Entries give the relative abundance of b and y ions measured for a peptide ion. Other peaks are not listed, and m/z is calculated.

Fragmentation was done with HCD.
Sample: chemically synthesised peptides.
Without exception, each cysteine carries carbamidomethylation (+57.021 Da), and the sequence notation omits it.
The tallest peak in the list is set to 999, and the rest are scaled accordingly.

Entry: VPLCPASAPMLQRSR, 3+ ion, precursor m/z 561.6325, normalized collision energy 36
1213.65 / 20 <y11>
1045.56 / 20 <y9>
958.53 / 10 <y8>
887.49 / 60 <y7>
792.41 / 80 <y14 2+>
743.88 / 260 <y13 2+>
687.34 / 549 <y12 2+>
607.33 / 999 <y11 2+>
558.80 / 90 <y10 2+>
546.31 / 10 <y4>
523.28 / 70 <y9 2+>
479.77 / 30 <y8 2+>
470.24 / 30 <b4>
444.25 / 50 <y7 2+>
310.21 / 30 <b3>
262.15 / 10 <y2>
197.13 / 100 <b2>
175.12 / 50 <y1>

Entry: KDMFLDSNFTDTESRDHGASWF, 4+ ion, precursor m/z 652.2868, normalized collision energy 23
986.41 / 90 <y17 2+>
951.42 / 210 <b8>
928.90 / 90 <y16 2+>
885.38 / 140 <y15 2+>
837.38 / 80 <b7>
828.36 / 500 <y14 2+>
826.68 / 20 <y21 3+>
814.35 / 70 <b21 3+>
754.82 / 999 <y13 2+>
752.33 / 110 <b20 3+>
750.35 / 260 <b6>
723.32 / 30 <b19 3+>
704.30 / 519 <y12 2+>
646.79 / 100 <y11 2+>
619.60 / 20 <y16 3+>
600.27 / 20 <b10 2+>
596.26 / 20 <y10 2+>
590.59 / 20 <y15 3+>
552.57 / 50 <y14 3+>
549.75 / 80 <b9 2+>
531.74 / 20 <y9 2+>
522.24 / 340 <b4>
503.55 / 20 <y13 3+>
476.22 / 20 <b8 2+>
419.19 / 30 <b7 2+>
375.68 / 40 <b6 2+>
375.17 / 70 <b3>
352.17 / 30 <y2>
318.16 / 20 <b5 2+>
244.13 / 30 <b2>
166.09 / 519 <y1>

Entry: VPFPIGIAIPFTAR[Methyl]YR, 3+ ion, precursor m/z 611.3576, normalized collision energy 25
867.00 / 50 <y15 2+>
818.47 / 290 <y14 2+>
744.94 / 869 <y13 2+>
696.41 / 80 <y12 2+>
639.87 / 170 <y11 2+>
611.36 / 999 <b6>
554.82 / 40 <y9 2+>
554.33 / 10 <b5>
462.76 / 10 <y7 2+>
344.20 / 90 <b3>
197.13 / 120 <b2>

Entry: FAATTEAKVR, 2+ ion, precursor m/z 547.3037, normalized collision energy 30
946.53 / 150 <y9>
919.49 / 20 <b9>
875.49 / 859 <y8>
804.46 / 629 <y7>
703.41 / 569 <y6>
602.36 / 290 <y5>
473.77 / 589 <y9 2+>
473.32 / 250 <y4>
438.25 / 919 <y8 2+>
402.73 / 320 <y7 2+>
402.28 / 70 <y3>
391.20 / 90 <b4>
352.21 / 110 <y6 2+>
301.68 / 10 <y5 2+>
290.15 / 310 <b3>
274.19 / 70 <y2>
219.11 / 999 <b2>
175.12 / 170 <y1>

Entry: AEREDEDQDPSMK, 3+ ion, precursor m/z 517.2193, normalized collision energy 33
1088.41 / 40 <b9>
973.39 / 10 <b8>
845.33 / 290 <b7>
820.35 / 90 <y7>
730.30 / 260 <b6>
705.32 / 90 <y6>
675.29 / 30 <y11 2+>
601.26 / 380 <b5>
577.27 / 190 <y5>
544.71 / 10 <b9 2+>
486.23 / 70 <b4>
462.24 / 999 <y4>
423.17 / 110 <b7 2+>
365.65 / 40 <b6 2+>
365.19 / 140 <y3>
357.19 / 50 <b3>
301.13 / 60 <b5 2+>
278.15 / 110 <y2>
231.62 / 90 <y4 2+>
201.09 / 70 <b2>
147.11 / 110 <y1>

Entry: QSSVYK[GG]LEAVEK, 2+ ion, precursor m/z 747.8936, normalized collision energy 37
1366.72 / 60 <y11>
1279.69 / 110 <y10>
1192.66 / 90 <y9>
1093.59 / 579 <y8>
930.53 / 539 <y7>
688.39 / 999 <y6>
575.30 / 679 <y5>
565.26 / 60 <b5>
446.26 / 769 <y4>
402.20 / 70 <b4>
375.22 / 360 <y3>
303.13 / 190 <b3>
276.16 / 779 <y2>
216.10 / 480 <b2>
147.11 / 599 <y1>

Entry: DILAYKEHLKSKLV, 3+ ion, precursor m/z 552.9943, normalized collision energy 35
1081.67 / 30 <y9>
953.58 / 120 <y8>
824.54 / 150 <y7>
714.93 / 679 <y12 2+>
713.91 / 30 <b12 2+>
687.48 / 100 <y6>
658.39 / 719 <y11 2+>
622.87 / 470 <y10 2+>
606.34 / 40 <b10 2+>
574.39 / 200 <y5>
541.34 / 240 <y9 2+>
485.75 / 30 <b8 2+>
477.29 / 240 <y8 2+>
446.30 / 130 <y4>
413.24 / 100 <b4>
359.27 / 90 <y3>
342.20 / 260 <b3>
231.17 / 250 <y2>
229.12 / 999 <b2>
118.09 / 140 <y1>

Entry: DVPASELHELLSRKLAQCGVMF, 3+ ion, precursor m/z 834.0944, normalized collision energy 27
1143.59 / 999 <y20 2+>
1102.58 / 166 <b20 2+>
1095.06 / 166 <y19 2+>
1059.55 / 208 <y18 2+>
1016.03 / 42 <y17 2+>
951.51 / 83 <y16 2+>
894.97 / 83 <y15 2+>
826.44 / 42 <y14 2+>
312.16 / 83 <b3>
297.13 / 500 <y2>
215.10 / 416 <b2>
166.09 / 250 <y1>